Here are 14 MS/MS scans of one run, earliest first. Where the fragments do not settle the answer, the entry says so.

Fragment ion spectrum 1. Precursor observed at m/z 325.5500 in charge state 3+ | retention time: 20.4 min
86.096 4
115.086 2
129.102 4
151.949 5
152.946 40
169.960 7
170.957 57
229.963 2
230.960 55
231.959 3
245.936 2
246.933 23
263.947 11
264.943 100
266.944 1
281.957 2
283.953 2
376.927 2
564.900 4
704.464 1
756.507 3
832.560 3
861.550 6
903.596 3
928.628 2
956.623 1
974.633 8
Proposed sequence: AAKKTKKSL
Match probability: 0.90
Mods: none
Calculated monoisotopic mass: 973.6284 Da
Cleavages seen: 4 of 8
Species: Homo sapiens
Labelled peaks: imm. L/I (86.096), a2 (115.086), y6 (704.464), b7 (756.507), y7 (832.560), y8 (903.596), prec (974.633)

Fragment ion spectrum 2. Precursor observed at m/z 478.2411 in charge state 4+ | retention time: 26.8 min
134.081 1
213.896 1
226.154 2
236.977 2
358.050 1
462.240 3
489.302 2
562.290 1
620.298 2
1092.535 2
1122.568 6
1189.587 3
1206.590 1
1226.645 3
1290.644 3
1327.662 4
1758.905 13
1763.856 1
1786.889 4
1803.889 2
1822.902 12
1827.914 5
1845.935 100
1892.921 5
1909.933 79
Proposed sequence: RRM(ox)FGGPGTASRPSSSRS
Match probability: 0.60
Labelled peaks: prec-CH4SO++++ (462.240), y6 (620.298), y11 (1092.535), y12 (1189.587), b12-CH4SO (1226.645), b12 (1290.644), b17-H2O (1786.889), prec (1909.933)

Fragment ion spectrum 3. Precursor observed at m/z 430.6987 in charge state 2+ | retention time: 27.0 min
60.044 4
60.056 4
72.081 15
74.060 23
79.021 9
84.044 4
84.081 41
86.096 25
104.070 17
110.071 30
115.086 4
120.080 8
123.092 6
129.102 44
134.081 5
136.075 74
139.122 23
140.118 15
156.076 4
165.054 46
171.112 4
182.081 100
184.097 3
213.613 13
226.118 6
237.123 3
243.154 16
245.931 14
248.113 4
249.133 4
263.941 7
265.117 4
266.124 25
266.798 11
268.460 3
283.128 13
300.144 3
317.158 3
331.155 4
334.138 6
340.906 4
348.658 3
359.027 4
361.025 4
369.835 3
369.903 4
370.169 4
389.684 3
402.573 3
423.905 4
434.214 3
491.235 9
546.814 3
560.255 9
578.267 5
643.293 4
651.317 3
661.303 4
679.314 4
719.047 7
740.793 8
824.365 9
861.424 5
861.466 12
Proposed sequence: AGHPAGSTY
Match probability: 0.90
Mods: none
Calculated monoisotopic mass: 859.3824 Da
Cleavages seen: 5 of 8
Species: Homo sapiens
Labelled peaks: imm. S (60.044), imm. T (74.060), imm. H (110.071), imm. Y (136.075), y1 (182.081), internal PAG (226.118), b3-H2O (248.113), y2-H2O (265.117), b3 (266.124), y2 (283.128), b8-H2O++ (331.155), b5 (434.214), b6 (491.235), b7-H2O (560.255), b7 (578.267), a8 (651.317), b8-H2O (661.303), b8 (679.314)

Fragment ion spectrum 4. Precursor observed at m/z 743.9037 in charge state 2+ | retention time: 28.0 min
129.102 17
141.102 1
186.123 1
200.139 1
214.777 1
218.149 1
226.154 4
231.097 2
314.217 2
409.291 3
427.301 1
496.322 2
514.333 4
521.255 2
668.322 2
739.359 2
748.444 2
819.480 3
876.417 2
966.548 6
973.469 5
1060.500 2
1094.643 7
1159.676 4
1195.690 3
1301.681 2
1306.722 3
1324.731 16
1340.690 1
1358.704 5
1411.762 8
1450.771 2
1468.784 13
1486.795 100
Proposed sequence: KGKLSPHAFKTESG
Match probability: 0.99
Mods: none
Calculated monoisotopic mass: 1485.7940 Da
Cleavages seen: 13 of 13
Species: Homo sapiens
Labelled peaks: b2 (186.123), b3 (314.217), b4-H2O (409.291), b4 (427.301), b5-H2O (496.322), b5 (514.333), y5 (521.255), y6 (668.322), y7 (739.359), b7 (748.444), b8 (819.480), y8 (876.417), b9 (966.548), y9 (973.469), y10 (1060.500), b10 (1094.643), b11 (1195.690), y12 (1301.681), b12-H2O (1306.722), b12 (1324.731), y13-H2O (1340.690), y13 (1358.704), b13 (1411.762), prec (1486.795)

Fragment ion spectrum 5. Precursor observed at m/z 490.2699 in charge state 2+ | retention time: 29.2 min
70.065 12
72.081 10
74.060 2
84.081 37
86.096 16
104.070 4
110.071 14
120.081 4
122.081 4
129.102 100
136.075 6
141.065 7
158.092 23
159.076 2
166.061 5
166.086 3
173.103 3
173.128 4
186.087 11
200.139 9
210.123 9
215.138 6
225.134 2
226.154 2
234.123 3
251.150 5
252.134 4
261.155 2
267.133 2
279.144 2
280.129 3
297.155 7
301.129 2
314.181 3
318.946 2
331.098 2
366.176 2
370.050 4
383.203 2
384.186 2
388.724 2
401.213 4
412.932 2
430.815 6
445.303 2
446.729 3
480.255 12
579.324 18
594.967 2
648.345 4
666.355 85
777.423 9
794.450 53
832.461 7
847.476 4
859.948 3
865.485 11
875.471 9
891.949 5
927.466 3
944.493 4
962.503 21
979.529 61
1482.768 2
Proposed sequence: GKQSVGRTF
Match probability: 0.90
Mods: none
Calculated monoisotopic mass: 978.5247 Da
Cleavages seen: 5 of 8
Species: Homo sapiens
Labelled peaks: imm. V (72.081), imm. T (74.060), imm. K-NH3 (84.081), imm. F (120.081), y1 (166.086), y2 (267.133), b3-NH3 (297.155), b3 (314.181), b4-H2O (383.203), b4-NH3 (384.186), b4 (401.213), y4 (480.255), y5 (579.324), y6-H2O (648.345), y6 (666.355), prec (979.529)

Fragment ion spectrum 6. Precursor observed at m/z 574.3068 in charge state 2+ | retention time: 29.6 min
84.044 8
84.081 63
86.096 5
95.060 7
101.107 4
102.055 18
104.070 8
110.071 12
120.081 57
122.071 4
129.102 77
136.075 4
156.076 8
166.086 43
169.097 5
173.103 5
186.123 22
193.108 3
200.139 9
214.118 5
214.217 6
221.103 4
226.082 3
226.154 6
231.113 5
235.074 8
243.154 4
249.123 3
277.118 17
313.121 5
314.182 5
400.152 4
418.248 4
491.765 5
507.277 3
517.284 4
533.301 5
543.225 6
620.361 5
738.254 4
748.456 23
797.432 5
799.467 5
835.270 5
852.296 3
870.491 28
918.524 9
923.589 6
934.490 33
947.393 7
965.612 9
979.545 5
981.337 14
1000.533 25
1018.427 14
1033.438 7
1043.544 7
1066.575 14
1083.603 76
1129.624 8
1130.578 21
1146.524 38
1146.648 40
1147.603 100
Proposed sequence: NVHRIKSM(ox)F
Match probability: 0.99
Mods: oxidation on M8
Calculated monoisotopic mass: 1146.5968 Da
Cleavages seen: 8 of 8
Species: Homo sapiens
Labelled peaks: imm. K-NH3 (84.081), imm. L/I (86.096), imm. K (101.107), imm. H (110.071), imm. F (120.081), y1 (166.086), a2 (186.123), b2 (214.118), y2-CH4SO (249.123), y2 (313.121), y3 (400.152), b7++ (418.248), b8++ (491.765), b4 (507.277), y8++ (517.284), b5 (620.361), b6 (748.456), y6 (797.432), y7-CH4SO (870.491), b8-CH4SO (918.524), y7 (934.490), prec (1147.603)

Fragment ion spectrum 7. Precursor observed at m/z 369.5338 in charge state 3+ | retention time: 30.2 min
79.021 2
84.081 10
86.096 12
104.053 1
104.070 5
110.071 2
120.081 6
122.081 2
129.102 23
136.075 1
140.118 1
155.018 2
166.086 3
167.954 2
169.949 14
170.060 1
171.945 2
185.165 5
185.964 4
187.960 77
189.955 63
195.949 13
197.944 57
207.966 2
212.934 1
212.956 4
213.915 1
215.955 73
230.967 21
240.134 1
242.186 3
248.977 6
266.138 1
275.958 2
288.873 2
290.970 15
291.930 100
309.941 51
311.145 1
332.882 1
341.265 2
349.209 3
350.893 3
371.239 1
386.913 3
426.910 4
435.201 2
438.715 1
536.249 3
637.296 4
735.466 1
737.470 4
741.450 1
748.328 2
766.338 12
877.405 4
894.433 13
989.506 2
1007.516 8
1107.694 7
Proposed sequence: VIKETTREM
Match probability: 0.90
Mods: none
Calculated monoisotopic mass: 1105.5801 Da
Cleavages seen: 6 of 8
Species: Homo sapiens
Labelled peaks: imm. K-NH3 (84.081), imm. L/I (86.096), imm. M (104.053), a2 (185.165), y3 (435.201), y7-H2O++ (438.715), y4 (536.249), y5 (637.296), y6-H2O (748.328), y6 (766.338), y7-NH3 (877.405), y7 (894.433), y8-H2O (989.506), y8 (1007.516)

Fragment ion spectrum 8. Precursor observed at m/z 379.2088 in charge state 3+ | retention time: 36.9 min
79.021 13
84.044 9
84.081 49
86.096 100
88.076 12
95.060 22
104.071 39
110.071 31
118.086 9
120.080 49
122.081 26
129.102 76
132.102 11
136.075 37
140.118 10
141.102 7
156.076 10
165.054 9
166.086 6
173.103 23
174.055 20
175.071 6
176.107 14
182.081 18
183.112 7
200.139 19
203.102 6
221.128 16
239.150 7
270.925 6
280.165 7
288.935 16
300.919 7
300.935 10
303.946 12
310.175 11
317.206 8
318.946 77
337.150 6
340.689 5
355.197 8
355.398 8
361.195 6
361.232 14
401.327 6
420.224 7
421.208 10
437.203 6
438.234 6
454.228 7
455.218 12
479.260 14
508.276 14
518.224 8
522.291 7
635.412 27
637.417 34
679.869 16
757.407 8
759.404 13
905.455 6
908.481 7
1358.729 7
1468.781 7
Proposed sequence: NLKDLNQKY
Match probability: 0.99
Mods: none
Calculated monoisotopic mass: 1134.6033 Da
Cleavages seen: 4 of 8
Species: Homo sapiens
Labelled peaks: imm. Q-NH3 (84.044), imm. K-NH3 (84.081), imm. L/I (86.096), imm. Y (136.075), y1 (182.081), a2 (200.139), y2 (310.175), b6-H2O++ (340.689), y3-H2O (420.224), y3-NH3 (421.208), y3 (438.234), b4-NH3 (454.228), y7 (908.481)

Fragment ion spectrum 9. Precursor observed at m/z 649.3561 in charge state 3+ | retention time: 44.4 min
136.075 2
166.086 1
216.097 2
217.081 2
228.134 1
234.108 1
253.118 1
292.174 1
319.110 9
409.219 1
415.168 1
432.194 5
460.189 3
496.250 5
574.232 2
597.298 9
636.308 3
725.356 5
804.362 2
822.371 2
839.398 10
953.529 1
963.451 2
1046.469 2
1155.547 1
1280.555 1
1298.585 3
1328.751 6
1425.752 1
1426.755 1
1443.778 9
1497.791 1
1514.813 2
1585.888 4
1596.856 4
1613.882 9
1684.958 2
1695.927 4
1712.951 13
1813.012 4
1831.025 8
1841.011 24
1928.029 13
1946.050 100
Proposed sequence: DAKRLIGRRFDDAVVQS
Match probability: 0.90
Mods: none
Calculated monoisotopic mass: 1945.0494 Da
Cleavages seen: 7 of 16
Species: Homo sapiens
Labelled peaks: y2-H2O (216.097), y2-NH3 (217.081), y2 (234.108), b11 (1328.751), b12-NH3 (1426.755), b12 (1443.778), b13-NH3 (1497.791), b13 (1514.813), a14 (1585.888), b14-NH3 (1596.856), b14 (1613.882), a15 (1684.958), b15-NH3 (1695.927), b15 (1712.951), y16-H2O (1813.012), y16 (1831.025), b16 (1841.011), prec (1946.050)

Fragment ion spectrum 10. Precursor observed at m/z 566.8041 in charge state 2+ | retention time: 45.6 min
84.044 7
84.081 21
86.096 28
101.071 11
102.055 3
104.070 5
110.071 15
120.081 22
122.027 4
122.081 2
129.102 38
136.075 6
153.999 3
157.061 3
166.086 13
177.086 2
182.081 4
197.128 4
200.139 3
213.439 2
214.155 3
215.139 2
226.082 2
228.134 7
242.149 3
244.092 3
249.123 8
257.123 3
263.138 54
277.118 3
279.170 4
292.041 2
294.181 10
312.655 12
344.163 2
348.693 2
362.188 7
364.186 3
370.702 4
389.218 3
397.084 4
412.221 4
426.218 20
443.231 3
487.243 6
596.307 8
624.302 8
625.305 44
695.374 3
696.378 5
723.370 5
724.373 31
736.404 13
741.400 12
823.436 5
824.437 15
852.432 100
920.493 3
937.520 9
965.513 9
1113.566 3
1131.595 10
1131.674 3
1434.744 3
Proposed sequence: unassigned

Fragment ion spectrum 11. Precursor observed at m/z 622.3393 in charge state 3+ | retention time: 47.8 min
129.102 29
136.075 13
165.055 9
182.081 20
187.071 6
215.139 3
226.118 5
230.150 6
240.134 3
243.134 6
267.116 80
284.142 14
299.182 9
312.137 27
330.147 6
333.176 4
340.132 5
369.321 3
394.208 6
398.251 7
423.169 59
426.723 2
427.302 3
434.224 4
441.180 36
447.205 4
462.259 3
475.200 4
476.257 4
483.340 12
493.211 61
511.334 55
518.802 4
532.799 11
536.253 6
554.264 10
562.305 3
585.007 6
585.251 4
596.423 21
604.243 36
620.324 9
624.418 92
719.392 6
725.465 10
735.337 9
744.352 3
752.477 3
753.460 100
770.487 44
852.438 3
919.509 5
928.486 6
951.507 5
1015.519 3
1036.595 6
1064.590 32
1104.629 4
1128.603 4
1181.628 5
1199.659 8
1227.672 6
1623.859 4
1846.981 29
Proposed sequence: QLKEFDGKSLVSVTKEG
Match probability: 0.90
Mods: none
Calculated monoisotopic mass: 1863.9942 Da
Cleavages seen: 7 of 16
Labelled peaks: y2-H2O (187.071), y3 (333.176), y4 (434.224), y6 (620.324), y7 (719.392), b6-NH3 (744.352), y9 (919.509), b8-H2O (928.486), b9-H2O (1015.519), y11 (1104.629), b10-H2O (1128.603), b11-H2O (1227.672), y15 (1623.859)

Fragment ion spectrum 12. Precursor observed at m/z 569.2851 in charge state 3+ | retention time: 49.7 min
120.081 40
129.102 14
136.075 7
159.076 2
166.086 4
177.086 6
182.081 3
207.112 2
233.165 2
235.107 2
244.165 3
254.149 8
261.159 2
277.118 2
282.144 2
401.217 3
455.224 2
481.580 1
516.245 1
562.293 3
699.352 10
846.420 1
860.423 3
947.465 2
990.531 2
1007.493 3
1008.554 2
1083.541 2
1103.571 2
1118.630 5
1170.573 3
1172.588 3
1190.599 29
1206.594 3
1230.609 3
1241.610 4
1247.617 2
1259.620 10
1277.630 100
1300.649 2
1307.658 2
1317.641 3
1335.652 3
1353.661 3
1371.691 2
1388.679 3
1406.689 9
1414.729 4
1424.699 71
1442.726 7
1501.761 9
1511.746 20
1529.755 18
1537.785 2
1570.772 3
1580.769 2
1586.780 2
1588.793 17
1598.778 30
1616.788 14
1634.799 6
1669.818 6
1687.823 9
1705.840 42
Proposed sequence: (pyro)-QGIFSSRTFHRAASSA
Match probability: 0.99
Mods: cyclisation to pyroglutamate on the N-terminus
Calculated monoisotopic mass: 1704.8332 Da
Cleavages seen: 14 of 15
Species: Homo sapiens
Labelled peaks: imm. F (120.081), y2-H2O (159.076), y2 (177.086), internal FS-CO (207.112), internal IF-CO (233.165), internal FS (235.107), a3 (254.149), internal IF (261.159), b3 (282.144), b5 (516.245), y6 (562.293), y7 (699.352), y8 (846.420), b8 (860.423), y9 (947.465), b9 (1007.493), y10 (1103.571), y11-H2O (1172.588), y11 (1190.599), y12-H2O (1259.620), y12 (1277.630), b11 (1300.649), b12 (1371.691), y13-H2O (1406.689), a13 (1414.729), y13 (1424.699), b13 (1442.726), a14 (1501.761), b14-H2O (1511.746), b14 (1529.755), y14 (1537.785), a15 (1588.793), b15-H2O (1598.778), b15 (1616.788), prec (1705.840)

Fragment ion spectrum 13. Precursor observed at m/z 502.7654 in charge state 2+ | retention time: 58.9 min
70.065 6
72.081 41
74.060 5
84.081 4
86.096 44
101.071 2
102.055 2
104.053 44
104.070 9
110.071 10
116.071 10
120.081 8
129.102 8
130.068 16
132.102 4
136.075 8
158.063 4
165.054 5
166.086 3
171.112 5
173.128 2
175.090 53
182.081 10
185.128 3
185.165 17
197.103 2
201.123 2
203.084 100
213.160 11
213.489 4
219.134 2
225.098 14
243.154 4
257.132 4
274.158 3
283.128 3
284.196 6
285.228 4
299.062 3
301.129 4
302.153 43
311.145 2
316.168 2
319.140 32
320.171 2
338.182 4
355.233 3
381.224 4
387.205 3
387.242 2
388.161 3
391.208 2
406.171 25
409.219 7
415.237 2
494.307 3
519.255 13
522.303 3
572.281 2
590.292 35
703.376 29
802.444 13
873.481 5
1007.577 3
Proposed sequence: MAVLAISHY
Match probability: 0.99
Mods: none
Calculated monoisotopic mass: 1003.5161 Da
Cleavages seen: 8 of 8
Species: Homo sapiens
Labelled peaks: imm. V (72.081), imm. L/I (86.096), imm. M (104.053), imm. H (110.071), imm. Y (136.075), internal AV (171.112), internal IS-CO (173.128), a2 (175.090), y1 (182.081), internal LA (185.128), internal VL-CO (185.165), internal SH-CO (197.103), internal IS (201.123), b2 (203.084), internal VL (213.160), internal SH (225.098), a3 (274.158), internal AVL (284.196), y2-H2O (301.129), b3 (302.153), y2 (319.140), internal ISH-H2O (320.171), internal ISH (338.182), internal AVLA (355.233), a4 (387.242), y3-H2O (388.161), y3 (406.171), internal AISH (409.219), b4 (415.237), y4 (519.255), y5-H2O (572.281), y5 (590.292), y6 (703.376), y7 (802.444), y8 (873.481)

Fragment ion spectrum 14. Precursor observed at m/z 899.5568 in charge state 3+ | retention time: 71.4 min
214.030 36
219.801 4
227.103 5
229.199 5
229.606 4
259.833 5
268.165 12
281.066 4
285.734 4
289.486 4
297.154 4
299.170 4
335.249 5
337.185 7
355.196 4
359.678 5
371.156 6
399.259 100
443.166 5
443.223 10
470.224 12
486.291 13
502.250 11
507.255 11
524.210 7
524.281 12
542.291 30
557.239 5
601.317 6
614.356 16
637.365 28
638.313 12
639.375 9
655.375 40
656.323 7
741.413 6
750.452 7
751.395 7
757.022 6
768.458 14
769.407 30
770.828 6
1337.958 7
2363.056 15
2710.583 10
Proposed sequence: no confident match

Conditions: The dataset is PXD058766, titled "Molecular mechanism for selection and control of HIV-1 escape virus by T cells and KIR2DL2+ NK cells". The study's record names Homo sapiens and Human immunodeficiency virus 1. Conditions of this sample: strain: CD4.221-C*12:02; material: B lymphoblastoid cells; treatment: HIV-1 NL4-3 infection; genotype: virus wild type; time: 3 days post infection; extract: HLA class I peptides (W6/32 immunoprecipitation); fraction: odd fraction pool. No digest: the peptides were measured without adding a protease. The instrument was Q Exactive HF.